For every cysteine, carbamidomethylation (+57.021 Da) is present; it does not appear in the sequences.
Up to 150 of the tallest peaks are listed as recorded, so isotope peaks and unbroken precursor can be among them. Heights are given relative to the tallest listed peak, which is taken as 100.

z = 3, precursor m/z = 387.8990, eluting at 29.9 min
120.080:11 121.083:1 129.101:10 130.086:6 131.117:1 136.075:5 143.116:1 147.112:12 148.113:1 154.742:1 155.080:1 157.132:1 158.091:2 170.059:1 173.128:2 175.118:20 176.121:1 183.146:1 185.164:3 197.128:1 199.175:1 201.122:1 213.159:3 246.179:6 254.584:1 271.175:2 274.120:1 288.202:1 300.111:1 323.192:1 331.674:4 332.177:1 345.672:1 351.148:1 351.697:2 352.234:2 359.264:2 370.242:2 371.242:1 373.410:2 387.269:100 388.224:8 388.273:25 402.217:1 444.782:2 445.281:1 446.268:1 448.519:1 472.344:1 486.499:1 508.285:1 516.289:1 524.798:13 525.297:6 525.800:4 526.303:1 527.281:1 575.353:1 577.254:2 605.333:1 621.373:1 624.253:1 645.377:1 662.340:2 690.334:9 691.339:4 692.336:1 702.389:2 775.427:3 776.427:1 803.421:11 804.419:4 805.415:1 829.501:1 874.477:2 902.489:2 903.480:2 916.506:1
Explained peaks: 147.112 [y1 +K] | 246.179 [y2 +V] | 359.264 [y3 +I] | 472.344 [y4 +I] | 444.782 [y7(2+) +RPY] | 524.798 [y8(2+) +C] | 274.120 [b2 +LC] | 527.281 [b4 +RP] | 690.334 [b5 +Y] | 345.672 [b5(2+)] | 803.421 [b6 +I] | 402.217 [b6(2+)] | 916.506 [b7 +I] | 508.285 [b8(2+) +V] | 129.101 [y1-18] | 130.086 [y1-17] | 516.289 [y8-17(2+)] | 662.340 [a5] | 775.427 [a6] | 185.164 [internal-IV-28] | 213.159 [internal-IV] | 577.254 [internal-CRPY] | 136.075 [immonium Y] | 445.281 [y7(2+) 13C] | 525.297 [y8(2+) 13C] | 525.800 [y8(2+) 13C2] | 526.303 [y8(2+) 13C3] | 691.339 [b5 13C] | 692.336 [b5 13C2] | 776.427 [a6 13C] | 804.419 [b6 13C] | 805.415 [b6 13C2]
ID: LCRPYIIVK - almost certain
Modifications: only the fixed ones
Formula: C54H92N14O12S
Theoretical neutral mass: 1160.6740 Da
Precursor mass error: +1.0 ppm
Intensity explained: 36%
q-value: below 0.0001
Precursor neutral mass: 1160.675 Da

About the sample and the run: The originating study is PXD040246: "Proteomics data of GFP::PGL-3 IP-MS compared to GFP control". The analysed material came from Caenorhabditis elegans. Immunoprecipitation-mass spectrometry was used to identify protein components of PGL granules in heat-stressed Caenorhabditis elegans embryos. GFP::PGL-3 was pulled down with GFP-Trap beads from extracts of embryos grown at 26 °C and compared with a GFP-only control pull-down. Embryo extracts incubated with GFP-Trap beads, washed, boiled in SDS buffer, SDS-PAGE and in-gel digestion; nanoLC (C18, 73-min gradient) on Orbitrap Exploris 480 with FAIMS Pro (CV -45/-65), DDA, label-free quantification. Conditions of this sample: material: embryos; treatment: heat stress (26 °C); extract: GFP-Trap immunoprecipitation. Protease used: trypsin. Acquisition: HCD on Orbitrap Exploris 480.